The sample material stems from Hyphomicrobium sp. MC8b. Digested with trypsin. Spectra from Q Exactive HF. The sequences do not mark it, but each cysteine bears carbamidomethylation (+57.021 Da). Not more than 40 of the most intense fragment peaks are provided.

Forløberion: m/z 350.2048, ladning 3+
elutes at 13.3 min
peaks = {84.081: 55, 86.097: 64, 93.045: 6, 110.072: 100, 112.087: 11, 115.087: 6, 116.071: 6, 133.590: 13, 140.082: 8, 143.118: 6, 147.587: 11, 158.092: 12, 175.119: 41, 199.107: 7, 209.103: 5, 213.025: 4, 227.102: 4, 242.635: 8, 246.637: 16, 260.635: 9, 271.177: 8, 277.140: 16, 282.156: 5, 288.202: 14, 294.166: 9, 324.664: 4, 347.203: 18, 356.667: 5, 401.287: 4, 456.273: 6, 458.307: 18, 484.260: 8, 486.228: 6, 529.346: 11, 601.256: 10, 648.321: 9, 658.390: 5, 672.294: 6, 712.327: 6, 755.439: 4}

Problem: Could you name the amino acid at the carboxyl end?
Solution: Arginine, written R.

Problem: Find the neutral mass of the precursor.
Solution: By the relation M = (m/z − 1.00728) × 3, M is 1047.593 Da.

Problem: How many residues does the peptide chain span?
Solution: A total of 9 residues.

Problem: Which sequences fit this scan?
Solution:
#1 HRPEAGLLR 99%

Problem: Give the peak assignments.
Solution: 175.12 -> y1, 288.20 -> y2, 401.29 -> y3, 458.31 -> y4, 529.35 -> y5, 658.39 -> y6, 755.44 -> y7, 456.27 -> y8++, 294.17 -> b2, 147.59 -> b2++, 260.64 -> b4++, 648.32 -> b6, 324.66 -> b6++, 158.09 -> y1-NH3, 271.18 -> y2-NH3, 277.14 -> b2-NH3, 199.11 -> int. PE-CO, 227.10 -> int. PE, 86.10 -> imm L/I, 110.07 -> imm H, 112.09 -> imm R-NH3

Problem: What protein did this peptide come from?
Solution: 3-isopropylmalate dehydrogenase (leuB, A0A1I7NSU4, Hyphomicrobium facile), residues 88 to 96; the same sequence is also encoded elsewhere (other genes: 1).

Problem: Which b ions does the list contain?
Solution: b2, b4 and b6.